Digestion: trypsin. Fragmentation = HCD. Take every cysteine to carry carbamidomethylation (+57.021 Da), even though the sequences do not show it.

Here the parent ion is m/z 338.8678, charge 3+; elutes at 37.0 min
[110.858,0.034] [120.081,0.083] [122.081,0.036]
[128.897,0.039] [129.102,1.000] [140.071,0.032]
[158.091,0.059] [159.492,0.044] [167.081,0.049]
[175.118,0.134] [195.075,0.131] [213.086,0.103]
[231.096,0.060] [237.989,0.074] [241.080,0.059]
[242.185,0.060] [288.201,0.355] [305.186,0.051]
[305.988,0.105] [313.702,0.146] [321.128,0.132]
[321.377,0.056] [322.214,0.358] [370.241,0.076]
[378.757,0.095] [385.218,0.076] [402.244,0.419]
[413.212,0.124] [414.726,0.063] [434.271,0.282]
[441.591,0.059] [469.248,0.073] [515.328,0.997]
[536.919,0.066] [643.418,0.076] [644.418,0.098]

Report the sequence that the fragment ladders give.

The precursor m/z of 338.8678 at charge 3+ translates to a neutral mass of 1013.582 Da.

y ions in order from the C-terminus, measured from water plus a proton (19.018):
y1 175.118: +156.100 = R
y2 288.201: +113.083 = L/I
y3 402.244: +114.043 = N
y4 515.328: +113.084 = L/I
y5 643.418: +128.090 = K
From the final y ion to the full peptide (MH+): 371.17 = a stretch of undetermined residues

The steps fix [371.17]KLNLR, where a mass stands for residues that they leave open. Any L could be I.

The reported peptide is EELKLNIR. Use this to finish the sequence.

EEL accounts for the 371.17 gap (calc. 371.169).
The peptide's calculated mass is 1013.587 Da.

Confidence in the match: very strong
Assigned peaks:
158.09 → y1-NH3
175.12 → y1
231.10 → a2
241.08 → b2-H2O
242.19 → int. LK
288.20 → y2
313.70 → y5-NH3++
322.21 → y5++
370.24 → y6-NH3++
378.76 → y6++
385.22 → y3-NH3
402.24 → y3
434.27 → y7-H2O++
515.33 → y4
643.42 → y5